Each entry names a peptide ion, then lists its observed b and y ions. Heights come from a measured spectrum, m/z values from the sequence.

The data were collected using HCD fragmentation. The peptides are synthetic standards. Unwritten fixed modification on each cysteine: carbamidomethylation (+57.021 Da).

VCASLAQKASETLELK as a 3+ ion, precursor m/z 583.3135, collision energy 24
147.113:3 <y1> | 260.106:27 <b2> | 260.197:6 <y2> | 331.143:4 <b3> | 418.175:2 <b4>
465.247:2 <b9++> | 509.793:2 <y9++> | 573.822:2 <y10++> | 603.371:3 <y5> | 609.340:8 <y11++>
665.882:5 <y12++> | 709.398:20 <y13++> | 732.414:1 <y6> | 744.917:100 <y14++> | 819.446:5 <y7>
824.932:43 <y15++> | 890.483:5 <y8> | 1018.578:2 <y9>

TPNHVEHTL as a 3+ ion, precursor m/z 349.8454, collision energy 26
132.102:11 <y1> | 199.108:3 <b2> | 225.608:3 <b4++> | 233.150:36 <y2> | 368.193:11 <y6++>
370.208:9 <y3> | 408.193:55 <b7++> | 425.214:24 <y7++> | 450.210:7 <b4> | 458.717:3 <b8++>
473.741:100 <y8++> | 499.251:12 <y4> | 549.278:2 <b5> | 598.320:14 <y5> | 678.321:7 <b6>
735.378:24 <y6> | 815.379:3 <b7> | 849.421:11 <y7>

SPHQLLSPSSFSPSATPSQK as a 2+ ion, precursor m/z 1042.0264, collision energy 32
185.092:6 <b2> | 322.151:25 <b3> | 362.203:5 <y3> | 450.210:23 <b4> | 459.256:100 <y4>
560.304:17 <y5> | 563.294:23 <b5> | 631.341:5 <y6> | 676.378:26 <b6> | 763.410:27 <b7>
815.426:39 <y8> | 902.458:18 <y9> | 949.984:36 <y18++> | 1136.558:8 <y11> | 1320.643:40 <y13>
1407.675:33 <y14> | 1520.759:15 <y15> | 1633.843:5 <y16>

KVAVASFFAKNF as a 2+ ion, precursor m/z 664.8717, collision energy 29
166.086:14 <y1> | 228.171:12 <b2> | 280.129:36 <y2> | 299.208:9 <b3> | 352.211:2 <b7++>
398.276:11 <b4> | 408.224:19 <y3> | 425.745:18 <b8++> | 461.263:42 <b9++> | 479.261:11 <y4>
525.311:27 <b10++> | 556.345:6 <b6> | 582.332:21 <b11++> | 626.330:6 <y5> | 703.414:19 <b7>
773.398:3 <y6> | 850.482:42 <b8> | 860.430:8 <y7> | 921.519:20 <b9> | 931.467:13 <y8>
1030.536:6 <y9> | 1049.614:100 <b10> | 1101.573:17 <y10> | 1163.657:4 <b11> | 1200.641:6 <y11>

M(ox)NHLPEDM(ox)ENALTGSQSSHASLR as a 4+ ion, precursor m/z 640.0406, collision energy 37
175.119:35 <y1> | 262.086:8 <b2> | 288.203:8 <y2> | 292.169:23 <y5++> | 375.235:35 <y3>
399.145:48 <b3> | 427.179:24 <b7++> | 446.272:46 <y4> | 486.746:27 <y9++> | 500.697:13 <b8++>
512.229:71 <b4> | 515.257:51 <y10++> | 565.781:100 <y11++> | 583.331:36 <y5> | 622.323:41 <y12++>
657.842:15 <y13++> | 670.363:51 <y6> | 738.324:20 <b6> | 757.395:89 <y7> | 853.351:33 <b7>
885.454:28 <y8> | 972.486:16 <y9> | 1000.386:10 <b8> | 1029.507:47 <y10> | 1130.555:38 <y11>